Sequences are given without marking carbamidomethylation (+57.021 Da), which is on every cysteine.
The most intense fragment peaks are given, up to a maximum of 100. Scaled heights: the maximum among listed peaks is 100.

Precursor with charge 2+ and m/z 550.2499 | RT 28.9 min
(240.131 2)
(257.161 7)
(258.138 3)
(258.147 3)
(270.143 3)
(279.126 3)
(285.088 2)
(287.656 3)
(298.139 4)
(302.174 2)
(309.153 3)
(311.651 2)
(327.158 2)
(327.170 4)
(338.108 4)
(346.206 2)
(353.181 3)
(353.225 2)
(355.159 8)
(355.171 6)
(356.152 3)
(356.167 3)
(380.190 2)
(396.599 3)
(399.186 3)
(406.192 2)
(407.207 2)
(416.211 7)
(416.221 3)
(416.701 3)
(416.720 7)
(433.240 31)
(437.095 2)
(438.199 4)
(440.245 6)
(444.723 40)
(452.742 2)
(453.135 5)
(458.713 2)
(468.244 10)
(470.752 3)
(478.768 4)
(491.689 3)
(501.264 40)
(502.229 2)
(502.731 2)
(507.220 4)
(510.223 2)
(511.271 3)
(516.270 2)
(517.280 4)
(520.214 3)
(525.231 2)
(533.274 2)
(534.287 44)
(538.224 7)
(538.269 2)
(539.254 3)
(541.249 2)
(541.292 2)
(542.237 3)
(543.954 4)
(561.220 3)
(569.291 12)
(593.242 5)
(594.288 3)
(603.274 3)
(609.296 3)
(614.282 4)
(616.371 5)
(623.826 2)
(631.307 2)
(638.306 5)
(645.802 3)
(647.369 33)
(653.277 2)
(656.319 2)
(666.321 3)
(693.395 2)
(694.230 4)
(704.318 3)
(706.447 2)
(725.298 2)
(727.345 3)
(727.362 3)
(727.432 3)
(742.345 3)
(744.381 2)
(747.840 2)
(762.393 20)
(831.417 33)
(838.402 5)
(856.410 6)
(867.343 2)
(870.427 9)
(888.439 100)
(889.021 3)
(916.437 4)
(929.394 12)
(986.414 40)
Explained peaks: y3 +AQK at 346.206, y4 +S at 433.240, y5 +T at 534.287, y6 +L at 647.369, y7 +D at 762.393, y8 +S[Phospho] at 929.394, y9 +G at 986.414, b3 +LGS[Phospho] at 338.108, b4 +D at 453.135, y2-H2O at 257.161, y2-NH3 at 258.147, y4-NH3 at 416.211, y5-H2O at 516.270, y7-H2O at 744.381, y8-H3PO4 at 831.417, y9-H3PO4 at 888.439, y9-H3PO4++ at 444.723, b3-H3PO4 at 240.131, b4-H3PO4 at 355.159, b5-H3PO4 at 468.244, b6-H3PO4 at 569.291, b7-H3PO4 at 656.319, b8-H3PO4 at 727.362, prec-H3PO4++ at 501.264, prec-H2O++ at 541.249
Best match: LGS[Phospho]DLTSAQK
Posterior probability: 99%
Modified residues: phosphorylation on S3
Elemental formula: C42H75N12O20P
Calculated mass: 1098.4958 Da
Intensity explained: 66%
Bonds covered: 7 of 9
Protein match: Golgin subfamily A member 3 (GOLGA3, Q08378)
Location: 981-990
Residues the ladder does not order: A8-K10

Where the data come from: Sample: Homo sapiens. Proteogenomic study of adenocarcinoma of the esophagogastric junction (AEG), profiling the proteome and phosphoproteome of tumor tissues and paired normal adjacent tissues from 103 untreated patients. Tumor versus normal differences and proteomic subtypes of tumors were examined. Tissue ground in liquid nitrogen, Triton X-100 lysis, TCA precipitation, trypsin digestion; IMAC phosphopeptide enrichment for phosphoproteome; nanoElute nanoLC on 25 cm C18 column, timsTOF Pro in PASEF mode. Proteins were cut into peptides with trypsin.